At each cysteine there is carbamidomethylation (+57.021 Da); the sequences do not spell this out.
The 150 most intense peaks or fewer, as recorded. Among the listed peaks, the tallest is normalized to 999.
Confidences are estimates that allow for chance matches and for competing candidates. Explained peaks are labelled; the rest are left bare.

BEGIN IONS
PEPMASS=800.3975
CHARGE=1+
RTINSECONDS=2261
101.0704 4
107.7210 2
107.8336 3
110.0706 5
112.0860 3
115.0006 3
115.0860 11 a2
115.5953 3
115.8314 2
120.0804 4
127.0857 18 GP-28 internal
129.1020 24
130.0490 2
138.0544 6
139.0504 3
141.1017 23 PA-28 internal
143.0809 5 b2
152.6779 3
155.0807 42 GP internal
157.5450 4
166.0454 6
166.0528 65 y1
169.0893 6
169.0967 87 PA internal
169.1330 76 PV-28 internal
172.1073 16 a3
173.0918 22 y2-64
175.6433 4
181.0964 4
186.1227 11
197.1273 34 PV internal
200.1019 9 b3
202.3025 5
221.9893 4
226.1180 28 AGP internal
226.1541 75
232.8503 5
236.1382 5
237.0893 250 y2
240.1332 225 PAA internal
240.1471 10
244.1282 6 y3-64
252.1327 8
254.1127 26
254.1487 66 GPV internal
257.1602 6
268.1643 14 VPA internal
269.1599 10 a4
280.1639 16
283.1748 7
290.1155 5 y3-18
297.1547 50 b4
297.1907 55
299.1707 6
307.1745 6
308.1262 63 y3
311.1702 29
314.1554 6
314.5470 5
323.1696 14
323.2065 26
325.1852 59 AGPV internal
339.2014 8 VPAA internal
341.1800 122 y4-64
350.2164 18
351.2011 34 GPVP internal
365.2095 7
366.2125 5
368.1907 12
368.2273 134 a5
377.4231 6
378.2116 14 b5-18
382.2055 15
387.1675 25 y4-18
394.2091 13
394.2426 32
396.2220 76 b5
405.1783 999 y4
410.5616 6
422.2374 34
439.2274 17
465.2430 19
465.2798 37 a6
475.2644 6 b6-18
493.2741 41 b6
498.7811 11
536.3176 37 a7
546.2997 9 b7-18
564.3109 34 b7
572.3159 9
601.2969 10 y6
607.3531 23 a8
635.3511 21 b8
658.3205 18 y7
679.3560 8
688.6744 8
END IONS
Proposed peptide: AAGPVPAAM(ox)
Assignment confidence: 0.70
Could also be: APGGLPAAM(ox) - 0.25
More than one peptide fits the precursor and some of the fragments.

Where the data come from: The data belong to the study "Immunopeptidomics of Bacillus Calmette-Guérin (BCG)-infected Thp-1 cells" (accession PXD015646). Conditions of this sample: organism: Homo sapiens infected with Mycobacterium bovis BCG; strain: THP-1; material: macrophage-like cells (PMA-differentiated); treatment: infection with BCG-GFP; extract: HLA class I-bound peptides (W6/32 immunoprecipitation); fraction: pooled even HPLC fractions. Keep in mind that nobody digested this sample with a protease before measuring it. Note that the instrument was Orbitrap Fusion Lumos.